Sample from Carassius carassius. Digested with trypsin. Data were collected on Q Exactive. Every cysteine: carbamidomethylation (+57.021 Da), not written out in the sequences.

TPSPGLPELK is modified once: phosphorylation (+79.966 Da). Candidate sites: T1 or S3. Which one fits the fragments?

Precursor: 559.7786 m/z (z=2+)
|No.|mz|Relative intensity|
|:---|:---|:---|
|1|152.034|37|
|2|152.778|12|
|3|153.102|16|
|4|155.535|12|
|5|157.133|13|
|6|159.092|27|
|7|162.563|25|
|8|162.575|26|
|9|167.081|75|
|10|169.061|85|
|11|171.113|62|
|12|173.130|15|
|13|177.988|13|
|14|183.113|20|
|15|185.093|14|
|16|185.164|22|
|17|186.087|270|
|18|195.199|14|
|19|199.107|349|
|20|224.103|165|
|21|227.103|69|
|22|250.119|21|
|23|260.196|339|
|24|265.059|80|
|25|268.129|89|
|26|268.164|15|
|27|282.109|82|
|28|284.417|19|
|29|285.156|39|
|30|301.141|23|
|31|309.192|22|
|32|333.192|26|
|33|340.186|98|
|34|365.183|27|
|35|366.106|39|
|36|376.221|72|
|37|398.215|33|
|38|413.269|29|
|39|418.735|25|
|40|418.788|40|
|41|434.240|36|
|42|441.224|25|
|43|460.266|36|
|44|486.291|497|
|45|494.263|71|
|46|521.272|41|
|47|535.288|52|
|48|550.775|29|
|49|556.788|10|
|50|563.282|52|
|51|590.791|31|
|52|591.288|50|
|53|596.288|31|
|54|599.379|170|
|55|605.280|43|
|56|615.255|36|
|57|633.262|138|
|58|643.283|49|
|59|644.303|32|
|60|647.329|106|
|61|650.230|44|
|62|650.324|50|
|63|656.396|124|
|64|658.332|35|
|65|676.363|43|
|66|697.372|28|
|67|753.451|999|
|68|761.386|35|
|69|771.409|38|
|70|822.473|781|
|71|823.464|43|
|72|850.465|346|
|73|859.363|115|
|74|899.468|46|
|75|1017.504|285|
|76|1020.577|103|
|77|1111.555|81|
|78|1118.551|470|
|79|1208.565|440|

Compatible with b(2) at 199.107 and y(9) at 1017.504: S3. Not compatible: T1. The position is S3, as in TPS[Phospho]PGLPELK.

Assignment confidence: 99%
Matched peaks: 171.11 -> a(2), 199.11 -> b(2), 227.10 -> int(PE), 260.20 -> y(2), 265.06 -> int(PS[Phospho]), 268.13 -> b(3)-H3PO4, 268.16 -> int(PGL), 340.19 -> int(LPE), 365.18 -> b(4)-H3PO4, 366.11 -> b(3), 460.27 -> y(9)-H3PO4(2+), 486.29 -> y(4), 494.26 -> int(PGLPE), 535.29 -> b(6)-H3PO4, 550.78 -> p-H2O(2+), 599.38 -> y(5), 615.26 -> b(6)-H2O, 633.26 -> b(6), 656.40 -> y(6), 753.45 -> y(7), 761.39 -> b(8)-H3PO4, 822.47 -> y(8)-H3PO4, 859.36 -> b(8), 1017.50 -> y(9), 1118.55 -> p